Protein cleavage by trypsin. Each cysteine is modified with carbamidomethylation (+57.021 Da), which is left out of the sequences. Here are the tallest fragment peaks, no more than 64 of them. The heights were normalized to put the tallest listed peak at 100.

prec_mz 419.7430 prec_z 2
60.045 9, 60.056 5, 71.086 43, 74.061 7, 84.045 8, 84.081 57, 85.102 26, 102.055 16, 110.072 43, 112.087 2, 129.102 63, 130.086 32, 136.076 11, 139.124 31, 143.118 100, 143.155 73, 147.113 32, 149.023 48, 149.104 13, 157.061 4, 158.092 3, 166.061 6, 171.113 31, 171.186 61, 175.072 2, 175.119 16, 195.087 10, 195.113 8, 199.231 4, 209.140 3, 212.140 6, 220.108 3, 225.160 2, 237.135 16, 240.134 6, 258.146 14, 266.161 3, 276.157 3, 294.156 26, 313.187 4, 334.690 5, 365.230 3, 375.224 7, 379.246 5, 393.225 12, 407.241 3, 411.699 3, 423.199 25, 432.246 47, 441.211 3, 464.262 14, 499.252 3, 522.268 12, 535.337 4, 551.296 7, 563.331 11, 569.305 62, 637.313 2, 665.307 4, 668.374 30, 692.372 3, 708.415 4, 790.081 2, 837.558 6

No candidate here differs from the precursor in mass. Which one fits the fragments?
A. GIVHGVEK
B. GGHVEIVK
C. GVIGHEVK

Option A: GIVHGVEK. The b and y ion matches total 12 for A, 2 for B and 5 for C.

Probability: 99%
Matched peaks: 143.12 a2, 129.10 y1-H2O, 569.31 y5, 84.08 Imm-K-NH3, 432.25 y4, 110.07 Imm-H, 147.11 y1, 130.09 y1-NH3, 171.11 b2, 668.37 y6, 294.16 internal VHG, 423.20 internal HGVE, 102.06 Imm-E, 464.26 b5, 258.15 y2-H2O, 393.23 internal VHGV, 563.33 b6, 84.05 Imm-E-H2O, 551.30 y5-H2O, 375.22 y3, 379.25 a4, 334.69 y6++, 535.34 a6, 407.24 b4, 276.16 y2, 692.37 b7